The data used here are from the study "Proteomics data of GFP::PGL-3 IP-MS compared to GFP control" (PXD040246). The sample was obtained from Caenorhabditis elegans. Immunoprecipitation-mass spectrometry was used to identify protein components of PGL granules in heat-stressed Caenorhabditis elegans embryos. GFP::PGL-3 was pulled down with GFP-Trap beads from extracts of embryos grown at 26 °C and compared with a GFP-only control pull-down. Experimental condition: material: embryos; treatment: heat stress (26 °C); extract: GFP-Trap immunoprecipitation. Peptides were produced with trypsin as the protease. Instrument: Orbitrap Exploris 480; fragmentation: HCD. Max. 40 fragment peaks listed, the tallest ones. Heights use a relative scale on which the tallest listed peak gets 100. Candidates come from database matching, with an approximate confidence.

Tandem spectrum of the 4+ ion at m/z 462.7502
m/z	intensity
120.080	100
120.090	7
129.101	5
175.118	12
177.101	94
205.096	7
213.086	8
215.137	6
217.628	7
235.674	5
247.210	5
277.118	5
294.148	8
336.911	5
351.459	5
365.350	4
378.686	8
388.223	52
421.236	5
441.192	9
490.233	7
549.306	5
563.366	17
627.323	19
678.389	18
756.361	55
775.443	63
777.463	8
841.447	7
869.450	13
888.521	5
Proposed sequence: GFERPPFELPDFIKR 99%
PTMs: none; Molecular formula: C88H130N22O22; Intensity explained: 70%; Bonds covered: 8 of 14; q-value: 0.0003; Protein match: PSP proline-rich domain-containing protein (sftb-2, O16997); Position in protein: 214-228; Residues the ladder does not order: G1-F2, E3-R4, P6-E8, F12-K14
Ion assignments:
120.080	100	F immonium
120.090	7	none
129.101	5	none
175.118	12	y1
177.101	94	a2
205.096	7	b2
213.086	8	int PD
215.137	6	none
217.628	7	none
235.674	5	none
247.210	5	none
277.118	5	int FE
294.148	8	b5++
336.911	5	none
351.459	5	none
365.350	4	none
378.686	8	none
388.223	52	y6++
421.236	5	y10+++
441.192	9	none
490.233	7	b4
549.306	5	none
563.366	17	y4
627.323	19	none
678.389	18	y5
756.361	55	none
775.443	63	y6
777.463	8	none
841.447	7	none
869.450	13	none
888.521	5	y7